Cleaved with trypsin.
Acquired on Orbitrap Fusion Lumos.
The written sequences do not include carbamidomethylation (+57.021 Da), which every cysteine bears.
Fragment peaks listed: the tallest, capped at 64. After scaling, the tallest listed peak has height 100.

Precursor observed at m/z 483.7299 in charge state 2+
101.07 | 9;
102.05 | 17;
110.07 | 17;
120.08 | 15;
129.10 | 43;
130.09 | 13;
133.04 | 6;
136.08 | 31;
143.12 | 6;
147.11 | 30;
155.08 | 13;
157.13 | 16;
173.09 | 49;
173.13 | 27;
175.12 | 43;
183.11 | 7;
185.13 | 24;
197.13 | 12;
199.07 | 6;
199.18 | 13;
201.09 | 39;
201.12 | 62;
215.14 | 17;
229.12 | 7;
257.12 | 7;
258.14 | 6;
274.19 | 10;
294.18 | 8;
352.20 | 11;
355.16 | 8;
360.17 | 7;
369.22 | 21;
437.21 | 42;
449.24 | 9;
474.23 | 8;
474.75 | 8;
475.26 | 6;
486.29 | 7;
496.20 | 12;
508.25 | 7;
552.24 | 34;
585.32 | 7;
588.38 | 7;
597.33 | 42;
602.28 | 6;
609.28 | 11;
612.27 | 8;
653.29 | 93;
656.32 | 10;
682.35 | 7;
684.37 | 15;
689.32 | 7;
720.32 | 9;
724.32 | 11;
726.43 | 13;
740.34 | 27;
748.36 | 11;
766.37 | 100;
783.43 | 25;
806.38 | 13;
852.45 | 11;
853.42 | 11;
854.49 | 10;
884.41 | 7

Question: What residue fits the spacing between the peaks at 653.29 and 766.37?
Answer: Subtraction gives 113.08, which matches the residue mass of leucine or isoleucine (L/I) (113.08).

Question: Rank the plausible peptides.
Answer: AELTDFDR
Posterior probability: 0.99

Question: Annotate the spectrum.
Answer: 102.05 is immonium E, 120.08 is immonium F, 173.09 is a2, 175.12 is y1, 201.09 is b2, 437.21 is y3, 552.24 is y4, 653.29 is y5, 748.36 is y6-H2O, 766.37 is y6

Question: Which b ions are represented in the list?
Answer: b2.

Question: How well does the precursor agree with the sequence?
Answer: The calculated m/z equals 483.7300; accordingly, the error equals -0.2 ppm.